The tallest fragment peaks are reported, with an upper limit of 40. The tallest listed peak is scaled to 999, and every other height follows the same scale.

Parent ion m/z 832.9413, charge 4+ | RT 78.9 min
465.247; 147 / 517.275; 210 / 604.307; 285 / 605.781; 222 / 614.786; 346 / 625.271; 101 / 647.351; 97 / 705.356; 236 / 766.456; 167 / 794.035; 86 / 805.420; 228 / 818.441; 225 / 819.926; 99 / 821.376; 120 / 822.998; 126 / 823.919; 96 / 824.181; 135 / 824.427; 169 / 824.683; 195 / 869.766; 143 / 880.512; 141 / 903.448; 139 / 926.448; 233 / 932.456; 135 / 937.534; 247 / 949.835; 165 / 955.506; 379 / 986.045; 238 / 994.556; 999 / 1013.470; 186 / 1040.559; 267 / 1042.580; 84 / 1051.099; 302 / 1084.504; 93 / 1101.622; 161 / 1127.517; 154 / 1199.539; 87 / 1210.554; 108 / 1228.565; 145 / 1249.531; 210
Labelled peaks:
* 465.247 = b4
* 605.781 = b11-H2O++
* 614.786 = b11++
* 647.351 = y6
* 766.456 = y14++
* 805.420 = y8
* 822.998 = y15++
* 880.512 = y16++
* 926.448 = b8
* 937.534 = y17++
* 955.506 = y26+++
* 986.045 = y18-NH3++
* 994.556 = y18++
* 1013.470 = b9
* 1042.580 = y19-NH3++
* 1051.099 = y19++
* 1101.622 = y20++
* 1127.517 = b10
* 1210.554 = b11-H2O
* 1228.565 = b11
Candidate: [+27.9949]-SIVHPSYNSNTLNNDIMLIKLKSAASLNSR
Confidence: very low
Other possibilities: none in contention

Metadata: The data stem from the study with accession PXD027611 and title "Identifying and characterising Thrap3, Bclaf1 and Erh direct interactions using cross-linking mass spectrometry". Origin (species): Mus musculus. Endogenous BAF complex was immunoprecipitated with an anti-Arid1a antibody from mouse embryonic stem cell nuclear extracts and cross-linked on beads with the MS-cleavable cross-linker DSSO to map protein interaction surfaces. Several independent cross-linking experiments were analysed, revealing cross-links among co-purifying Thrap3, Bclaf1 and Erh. Sample conditions: strain: mouse embryonic stem cells; material: nuclear extract; treatment: DSSO cross-linking; extract: anti-ARID1A immunoprecipitation, high-pH reversed-phase fractionated. Enzymatic digestion was performed using trypsin. Instrument: Orbitrap Fusion Lumos, CID.